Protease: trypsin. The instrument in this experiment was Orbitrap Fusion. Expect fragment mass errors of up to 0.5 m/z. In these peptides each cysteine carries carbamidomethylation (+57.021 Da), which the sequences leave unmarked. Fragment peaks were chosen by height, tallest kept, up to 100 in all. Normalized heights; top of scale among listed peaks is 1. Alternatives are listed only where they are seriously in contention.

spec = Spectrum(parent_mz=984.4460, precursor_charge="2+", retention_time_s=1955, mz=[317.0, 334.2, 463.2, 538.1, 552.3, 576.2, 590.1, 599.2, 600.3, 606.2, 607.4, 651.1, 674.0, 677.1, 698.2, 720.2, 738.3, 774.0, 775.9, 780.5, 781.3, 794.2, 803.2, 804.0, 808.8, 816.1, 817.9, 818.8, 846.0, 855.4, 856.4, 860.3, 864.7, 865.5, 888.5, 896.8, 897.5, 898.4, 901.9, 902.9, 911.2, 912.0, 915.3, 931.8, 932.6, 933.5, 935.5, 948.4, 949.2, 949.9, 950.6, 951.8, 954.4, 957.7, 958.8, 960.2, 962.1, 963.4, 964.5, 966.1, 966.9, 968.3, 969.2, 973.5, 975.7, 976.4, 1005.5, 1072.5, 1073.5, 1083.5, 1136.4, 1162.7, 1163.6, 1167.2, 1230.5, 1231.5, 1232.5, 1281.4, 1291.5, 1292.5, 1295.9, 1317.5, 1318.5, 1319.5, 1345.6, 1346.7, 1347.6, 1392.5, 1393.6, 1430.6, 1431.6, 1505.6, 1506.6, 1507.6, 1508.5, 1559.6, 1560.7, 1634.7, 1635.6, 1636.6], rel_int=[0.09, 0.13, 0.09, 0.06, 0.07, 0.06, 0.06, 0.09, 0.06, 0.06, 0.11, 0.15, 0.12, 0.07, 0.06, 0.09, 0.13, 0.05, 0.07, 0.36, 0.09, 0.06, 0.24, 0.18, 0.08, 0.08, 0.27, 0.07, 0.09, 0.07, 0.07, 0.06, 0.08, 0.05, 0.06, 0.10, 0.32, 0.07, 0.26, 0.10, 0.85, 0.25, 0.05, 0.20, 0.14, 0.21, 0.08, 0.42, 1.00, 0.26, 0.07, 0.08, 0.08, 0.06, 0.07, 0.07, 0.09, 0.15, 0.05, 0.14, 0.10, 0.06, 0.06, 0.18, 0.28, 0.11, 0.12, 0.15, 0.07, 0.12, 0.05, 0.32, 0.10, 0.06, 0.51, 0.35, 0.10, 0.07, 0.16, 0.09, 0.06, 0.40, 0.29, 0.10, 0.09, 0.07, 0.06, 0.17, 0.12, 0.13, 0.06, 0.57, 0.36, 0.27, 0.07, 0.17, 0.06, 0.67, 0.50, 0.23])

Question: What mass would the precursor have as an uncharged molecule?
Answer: It is 1966.877 Da, since (m/z − 1.00728) × 2 gives that value.

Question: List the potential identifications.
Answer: VCYDLSPKPCATIEWE
Conf.: high, 99%

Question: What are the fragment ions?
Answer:
334.2 → y2
463.2 → y3
538.1 → b4
576.2 → y4
651.1 → b5
677.1 → y5
720.2 → b6-H2O
738.3 → b6
817.9 → b14++
846.0 → y14-H2O++
911.2 → b15++
963.4 → b8
964.5 → b8 isotope
975.7 → precursor-H2O++
1005.5 → y8
1230.5 → y10
1231.5 → y10 isotope
1291.5 → b11
1292.5 → b11 isotope
1317.5 → y11
1318.5 → y11 isotope
1392.5 → b12
1393.6 → b12 isotope
1430.6 → y12
1431.6 → y12 isotope
1505.6 → b13
1506.6 → b13 isotope
1634.7 → b14
1635.6 → b14 isotope

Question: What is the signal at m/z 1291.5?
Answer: The peak at m/z 1291.5 is b11: the first 11 residues (VCYDLSPKPCA), charge 1+.